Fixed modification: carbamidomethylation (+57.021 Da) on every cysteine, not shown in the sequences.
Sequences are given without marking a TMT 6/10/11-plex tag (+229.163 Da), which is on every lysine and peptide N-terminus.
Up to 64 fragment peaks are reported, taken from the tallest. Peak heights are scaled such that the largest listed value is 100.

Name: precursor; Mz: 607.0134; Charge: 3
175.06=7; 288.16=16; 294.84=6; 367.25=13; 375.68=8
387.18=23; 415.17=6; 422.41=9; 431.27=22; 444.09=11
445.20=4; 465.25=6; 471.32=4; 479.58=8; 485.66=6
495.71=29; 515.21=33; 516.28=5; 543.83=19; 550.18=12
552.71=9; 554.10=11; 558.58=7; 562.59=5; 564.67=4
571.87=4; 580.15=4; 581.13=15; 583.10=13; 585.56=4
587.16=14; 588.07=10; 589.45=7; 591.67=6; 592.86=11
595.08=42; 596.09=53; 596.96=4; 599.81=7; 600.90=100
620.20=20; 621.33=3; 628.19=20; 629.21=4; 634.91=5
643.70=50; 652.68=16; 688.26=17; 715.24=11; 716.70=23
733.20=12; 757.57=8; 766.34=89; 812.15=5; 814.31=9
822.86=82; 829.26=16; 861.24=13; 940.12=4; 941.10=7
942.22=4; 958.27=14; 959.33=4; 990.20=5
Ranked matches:
1. YLNLQENSIQVIR, 99%
Monoisotopic mass: 1818.0202 Da; Matched intensity: 73%; Cleavages seen: 10 of 12; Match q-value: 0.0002; Source protein: Leucine-rich repeat-containing protein 4B (Lrrc4b, P0C192); Measured neutral mass: 1818.018 Da; Residues whose order the peaks leave open: Y1-N3
Peak annotations: y1 175.06, y2 288.16, b4(2+) 367.25, y3 387.18, y7(2+) 415.17, b5(2+) 431.27, y8(2+) 479.58, b6(2+) 495.71, y4 515.21, y4 M+1 516.28, y9(2+) or b7-H2O(2+) 543.83, b7(2+) 552.71, b8-H2O(2+) 587.16, b8(2+) 596.09, p-H2O(3+) 600.90, b3 620.20, b3 M+1 621.33, y5 628.19, y5 M+1 629.21, b9-H2O(2+) 643.70, b9(2+) 652.68, y6 or b4-H2O 715.24, b10(2+) 716.70, b4 733.20, b11(2+) 766.34, b12(2+) 822.86, y7 829.26, b5 861.24, y8 958.27, y8 M+1 959.33, b6 990.20

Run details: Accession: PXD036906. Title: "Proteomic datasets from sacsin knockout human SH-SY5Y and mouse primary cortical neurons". Sample origin: Mus musculus. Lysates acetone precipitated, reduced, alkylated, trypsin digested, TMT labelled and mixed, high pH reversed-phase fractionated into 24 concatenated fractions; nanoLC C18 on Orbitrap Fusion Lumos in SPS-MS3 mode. Protease for the digest: trypsin. Peptides were fragmented with CID. MS2 resolution: low (0.5 m/z tolerance).